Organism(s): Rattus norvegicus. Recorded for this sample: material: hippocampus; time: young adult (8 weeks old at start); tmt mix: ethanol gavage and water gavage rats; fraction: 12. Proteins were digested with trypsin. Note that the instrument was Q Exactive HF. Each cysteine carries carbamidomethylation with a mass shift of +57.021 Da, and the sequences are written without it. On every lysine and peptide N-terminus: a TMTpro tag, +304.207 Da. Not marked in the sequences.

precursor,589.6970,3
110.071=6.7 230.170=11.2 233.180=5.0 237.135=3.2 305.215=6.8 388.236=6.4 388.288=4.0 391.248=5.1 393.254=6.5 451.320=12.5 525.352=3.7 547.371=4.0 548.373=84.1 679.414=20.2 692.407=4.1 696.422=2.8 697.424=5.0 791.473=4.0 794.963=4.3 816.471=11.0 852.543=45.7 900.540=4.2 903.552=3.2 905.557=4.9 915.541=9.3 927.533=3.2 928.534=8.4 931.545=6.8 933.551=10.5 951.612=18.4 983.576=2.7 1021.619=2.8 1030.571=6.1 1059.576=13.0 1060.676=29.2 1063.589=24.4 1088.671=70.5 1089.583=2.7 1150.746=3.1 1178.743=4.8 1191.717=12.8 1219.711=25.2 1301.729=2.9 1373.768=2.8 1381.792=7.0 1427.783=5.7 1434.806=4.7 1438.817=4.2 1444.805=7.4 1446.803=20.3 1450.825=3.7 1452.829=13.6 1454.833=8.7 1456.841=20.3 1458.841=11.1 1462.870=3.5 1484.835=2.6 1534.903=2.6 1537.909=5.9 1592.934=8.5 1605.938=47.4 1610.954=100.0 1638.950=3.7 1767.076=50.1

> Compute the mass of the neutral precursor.
Neutral mass = 3 × (m/z − 1.00728) = 1766.069 Da.

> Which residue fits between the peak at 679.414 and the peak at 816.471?
The observed gap, 137.057, agrees with the residue mass of histidine (H), 137.059.

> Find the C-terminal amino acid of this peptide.
K (lysine).

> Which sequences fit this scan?
KDVHMPK
Chance of being right: 99%

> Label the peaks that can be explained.
| m/z | ion |
|---|---|
| 110.071 | immonium H |
| 305.215 | cleaved tag |
| 451.320 | y1 |
| 548.373 | y2 |
| 679.414 | y3 |
| 816.471 | y4 |
| 852.543 | b2 |
| 915.541 | y5 |
| 951.612 | b3 |
| 1030.571 | y6 |
| 1060.676 | a4 |
| 1088.671 | b4 |
| 1191.717 | a5 |
| 1219.711 | b5 |
| 1767.076 | p |